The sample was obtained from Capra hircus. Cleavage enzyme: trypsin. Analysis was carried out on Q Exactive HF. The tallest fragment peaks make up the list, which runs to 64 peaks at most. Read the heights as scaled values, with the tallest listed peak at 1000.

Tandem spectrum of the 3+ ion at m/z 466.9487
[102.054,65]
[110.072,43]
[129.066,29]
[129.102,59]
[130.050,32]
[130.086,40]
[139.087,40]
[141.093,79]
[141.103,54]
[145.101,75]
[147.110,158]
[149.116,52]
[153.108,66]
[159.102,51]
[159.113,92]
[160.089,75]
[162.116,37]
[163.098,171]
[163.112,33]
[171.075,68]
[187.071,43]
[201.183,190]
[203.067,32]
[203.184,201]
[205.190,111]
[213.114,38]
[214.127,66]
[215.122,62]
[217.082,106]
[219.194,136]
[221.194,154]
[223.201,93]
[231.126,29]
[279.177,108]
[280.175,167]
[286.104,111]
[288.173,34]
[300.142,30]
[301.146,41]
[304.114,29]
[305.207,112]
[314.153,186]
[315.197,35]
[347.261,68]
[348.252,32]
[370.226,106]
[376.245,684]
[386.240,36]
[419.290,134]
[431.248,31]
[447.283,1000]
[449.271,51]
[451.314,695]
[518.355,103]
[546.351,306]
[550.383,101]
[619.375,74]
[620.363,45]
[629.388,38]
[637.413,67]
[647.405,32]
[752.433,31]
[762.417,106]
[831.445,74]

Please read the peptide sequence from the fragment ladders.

The uncharged mass of the precursor at m/z 466.9487 (3+) is 1397.824 Da.

We read the y series from the C-terminus, starting from water plus a proton (19.018):
y1 451.314: +432.296 = K(+304.21)
y2 550.383: +99.069 = V
y3 637.413: +87.030 = S
y4 752.433: +115.020 = D
Step from the last y ion to MH+: 646.40 = a gap that could be R + W, after taking off the terminal +304.21

b ladder, read from the N-terminal end, beginning with a proton (1.007):
b1 376.245: +375.238 = A with the terminal +304.21
b2 447.283: +71.038 = A
b3 546.351: +99.068 = V
b4 647.405: +101.054 = T
b5 762.417: +115.012 = D
The whole peptide (MH+ - H2O) lies 618.40 above the last b ion, matching a gap of unknown composition

matched_peptide = [iTRAQ8plex]-AAVTDSVK[iTRAQ8plex]; calculated_mass = 1397.834 Da.

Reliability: 99%
Fragment ions:
ion	m/z
internal DS	203.067
internal TD	217.082
internal TDS	304.114
whole tag	305.207
a1	348.252
b1	376.245
a2	419.290
b2	447.283
y1	451.314
a3	518.355
b3	546.351
y2	550.383
b4-H2O	629.388
y3	637.413
b4	647.405
y4	752.433
b5	762.417
b6-H2O	831.445